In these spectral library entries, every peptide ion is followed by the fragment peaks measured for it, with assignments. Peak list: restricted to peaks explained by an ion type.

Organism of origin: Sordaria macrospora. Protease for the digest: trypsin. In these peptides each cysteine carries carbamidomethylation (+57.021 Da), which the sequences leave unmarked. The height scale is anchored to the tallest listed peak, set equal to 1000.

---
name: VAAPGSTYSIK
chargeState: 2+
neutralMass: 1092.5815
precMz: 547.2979
peaks:
  84.081: 26  # Imm-K-NH3
  86.097: 36  # Imm-L/I
  127.086: 11  # internal-PG-CO
  129.102: 53  # y1-H2O
  130.086: 35  # y1-NH3
  136.076: 12  # Imm-Y
  141.102: 58  # internal-AP-CO
  143.118: 284  # a2
  147.112: 86  # y1
  155.081: 53  # internal-PG
  169.098: 51  # internal-AP
  171.113: 1000  # b2
  242.149: 151  # b3
  260.197: 11  # y2
  343.160: 17  # internal-PGST
  347.227: 49  # y3
  417.721: 47  # y8-H2O++
  426.726: 613  # y8++
  462.245: 37  # y9++
  506.226: 31  # internal-PGSTY
  510.293: 57  # y4
  593.252: 40  # internal-PGSTYS
  611.337: 38  # y5
  698.370: 86  # y6
  755.393: 419  # y7
  834.429: 37  # y8-H2O
  852.446: 714  # y8
  923.477: 173  # y9
  994.517: 65  # y10
Match confidence: very high, 99%

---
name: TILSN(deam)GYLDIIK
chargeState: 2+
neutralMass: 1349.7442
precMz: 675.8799
peaks:
  129.102: 18  # y1-H2O
  136.075: 19  # Imm-Y
  147.112: 37  # y1
  173.128: 42  # internal-LS-CO
  187.144: 1000  # a2
  201.123: 62  # internal-LS
  215.139: 472  # b2
  260.198: 36  # y2
  328.222: 33  # b3
  342.204: 10  # internal-LDI
  373.278: 35  # y3
  392.183: 11  # internal-YLD
  449.201: 28  # internal-N(deam)GYL
  488.309: 67  # y4
  601.391: 48  # y5
  764.462: 24  # y6
  821.476: 149  # y7
  936.505: 242  # y8
  1005.520: 46  # y9-H2O
  1023.534: 459  # y9
  1136.620: 366  # y10
Match confidence: very high, 99%

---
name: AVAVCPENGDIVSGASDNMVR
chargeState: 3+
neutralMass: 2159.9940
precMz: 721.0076
peaks:
  171.113: 124  # b2
  175.119: 108  # y1
  187.108: 15  # internal-VS
  216.099: 31  # internal-SGA
  227.102: 16  # internal-PE
  242.150: 164  # b3
  274.187: 31  # y2
  313.222: 57  # a4
  331.145: 50  # internal-AVC
  341.146: 29  # internal-PEN
  341.218: 65  # b4
  387.132: 23  # internal-CPE
  405.227: 16  # y3
  501.249: 90  # b5
  513.193: 224  # internal-PENGD
  519.271: 171  # y4
  626.277: 55  # internal-PENGDI
  634.297: 129  # y5
  792.367: 155  # y7
  831.375: 15  # y8-H2O
  849.388: 439  # y8
  918.410: 60  # y9-H2O
  919.393: 37  # y9-NH3
  936.421: 1000  # y9
  996.399: 36  # b10-NH3
  1013.435: 241  # b10
  1017.484: 23  # y10-H2O
  1035.485: 252  # y10
  1036.476: 26  # y20-H2O++
  1108.502: 57  # b11-H2O
  1126.514: 117  # b11
  1148.561: 36  # y11
  1320.621: 18  # y13
  1434.655: 18  # y14
Match confidence: very high, 99%